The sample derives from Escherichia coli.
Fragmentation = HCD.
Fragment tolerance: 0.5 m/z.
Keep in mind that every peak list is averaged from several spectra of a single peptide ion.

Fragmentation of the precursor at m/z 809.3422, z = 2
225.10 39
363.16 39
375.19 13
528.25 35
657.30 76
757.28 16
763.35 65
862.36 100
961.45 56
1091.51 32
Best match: Q[Gln->pyro-Glu]LSSEEVVEEMMSH (prob. 0.90)
Theoretical neutral mass: 1616.6698 Da; Intensity explained: 79%; Protein match: Metal-binding protein ZinT (zinT, P76344); Location: 203-216; Order not shown by the fragments: Q1-L2, S3-E5, E9-H14
Peak identities: {"862.36": "y7", "657.30": "b6", "763.35": "y6", "961.45": "y8", "225.10": "b2", "528.25": "b5"}